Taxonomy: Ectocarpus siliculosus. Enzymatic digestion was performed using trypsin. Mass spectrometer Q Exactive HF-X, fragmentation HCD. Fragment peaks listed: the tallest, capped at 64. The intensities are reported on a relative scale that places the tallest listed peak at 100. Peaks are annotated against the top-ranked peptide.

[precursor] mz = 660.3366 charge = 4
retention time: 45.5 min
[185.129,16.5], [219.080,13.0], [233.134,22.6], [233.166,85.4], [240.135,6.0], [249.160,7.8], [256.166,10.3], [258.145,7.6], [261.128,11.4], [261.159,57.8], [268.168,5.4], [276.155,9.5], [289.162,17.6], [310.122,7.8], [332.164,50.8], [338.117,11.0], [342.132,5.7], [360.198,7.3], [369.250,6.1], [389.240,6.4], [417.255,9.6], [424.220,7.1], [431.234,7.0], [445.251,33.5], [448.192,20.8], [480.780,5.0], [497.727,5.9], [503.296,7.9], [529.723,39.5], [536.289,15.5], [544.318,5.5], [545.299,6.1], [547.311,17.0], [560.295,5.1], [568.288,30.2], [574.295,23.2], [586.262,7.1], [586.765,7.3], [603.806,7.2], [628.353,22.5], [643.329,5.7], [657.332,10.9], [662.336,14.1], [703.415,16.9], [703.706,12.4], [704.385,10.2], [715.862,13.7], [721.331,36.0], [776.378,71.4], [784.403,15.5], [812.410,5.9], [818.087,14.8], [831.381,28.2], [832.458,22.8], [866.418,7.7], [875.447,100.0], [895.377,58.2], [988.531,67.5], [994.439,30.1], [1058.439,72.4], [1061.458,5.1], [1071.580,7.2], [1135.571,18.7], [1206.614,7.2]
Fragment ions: 503.30 y4, 703.42 y6, 832.46 y7, 480.78 y8^2+, 545.30 y9^2+, 715.86 y12^2+, 703.71 y19^3+, 784.40 y21^3+, 818.09 y22^3+, 1071.58 y9-H2O, 536.29 y9-H2O^2+, 560.30 b10-H2O^2+, 831.38 b15-NH3^2+
Best candidate: WTNQPRPIGSAPEDEKESISQIR (90%)
Elemental formula: C113H180N34O39; Theoretical neutral mass: 2637.3147 Da; Precursor mass error: +1.0 ppm; Intensity explained: 13%; Bond coverage: 9 of 22; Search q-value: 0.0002; Species: Ectocarpus siliculosus; Observed mass: 2637.317 Da; Stretches of unproven order: N3-Q4, P5-A11, P12-D14, S18-I19, S20-R23
Likely interfering peptide: LAM[+15.9949]IVNDGTIEK [z=2] - 185.13 b2, 276.16 y2, 332.16 b3, 389.24 y3, 445.25 b4, 544.32 b5, 547.31 y5, 662.34 y6, 776.38 y7, 875.45 y8, 988.53 y9, 1135.57 y10, 1206.61 y11